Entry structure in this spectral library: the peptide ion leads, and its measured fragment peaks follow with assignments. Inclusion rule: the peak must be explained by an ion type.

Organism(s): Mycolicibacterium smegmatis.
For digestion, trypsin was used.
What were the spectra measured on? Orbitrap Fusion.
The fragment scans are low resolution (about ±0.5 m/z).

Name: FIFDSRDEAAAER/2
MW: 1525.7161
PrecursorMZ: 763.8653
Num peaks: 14
175.1 41 y1
233.2 27 a2
261.1 12 b2
287.1 7 y2-NH3
390.2 12 b3-H2O
500.2 8 y5-NH3
502.8 100 y9(2+)
646.4 10 y6
755.0 10 precursor-H2O(2+)
761.4 8 y7
881.4 7 b7
1010.4 8 b8
1249.6 13 y11-NH3
1250.4 6 y11-NH3 M+1
Match confidence: 0.99

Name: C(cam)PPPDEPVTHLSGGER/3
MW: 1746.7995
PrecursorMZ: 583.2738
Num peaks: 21
133.1 38 a1
175.1 32 y1
230.1 32 a2
240.2 14 b2-H2O
355.2 21 b3
378.3 15 y7(2+)
465.4 25 y13(3+)
505.2 65 y5
526.8 44 y10(2+)
591.7 17 y11(2+)
618.4 57 y6
619.3 14 y6 M+1
648.8 22 y12(2+)
697.5 58 y13(2+)
745.8 100 y14(2+)
755.4 32 y7
856.4 40 y8
857.4 11 y8 M+1
1052.5 47 y10
1053.5 21 y10 M+1
1181.5 10 y11
Match confidence: 0.99

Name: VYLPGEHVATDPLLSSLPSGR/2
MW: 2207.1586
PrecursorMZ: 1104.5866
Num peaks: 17
175.2 20 y1
232.1 14 y2
235.2 20 a2
263.0 50 b2
416.3 30 y4
703.4 24 y7
775.4 16 y15(2+)
796.5 22 b7
895.4 12 b8
908.0 31 y18-H2O(2+)
917.2 89 y18(2+)
973.6 39 y19(2+)
1026.5 100 y10
1027.5 39 y10 M+1
1182.6 21 b11
1242.7 33 y12
1313.7 43 y13
Match confidence: 0.99

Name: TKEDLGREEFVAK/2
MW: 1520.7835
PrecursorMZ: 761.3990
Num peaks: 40
129.1 100 y1-H2O
147.2 45 y1
200.2 11 y2-H2O
212.2 9 b2-H2O
218.2 74 y2
230.2 34 b2
317.3 15 y3
359.2 12 b3
464.3 17 y4
474.2 17 b4
524.8 17 y9(2+)
529.9 11 b9(2+)
593.4 9 y5
603.4 53 b10(2+)
647.0 8 y11(2+)
653.0 37 b11(2+)
688.5 18 b12(2+)
711.1 16 y12(2+)
752.6 25 precursor-H2O(2+)
929.4 7 b8
935.5 11 y8
1030.6 10 y9-H2O or a9
1048.6 19 y9
1049.5 8 y9 M+1
1058.5 24 b9
1059.5 6 b9 M+1
1146.6 8 y10-NH3
1163.6 20 y10
1164.6 8 y10 M+1
1177.6 7 a10
1205.7 30 b10
1206.6 12 b10 M+1
1275.7 8 y11-NH3
1292.7 34 y11
1293.7 17 y11 M+1
1304.7 35 b11
1305.7 16 b11 M+1
1347.7 9 a12
1375.7 21 b12
1376.7 10 b12 M+1
Match confidence: 0.99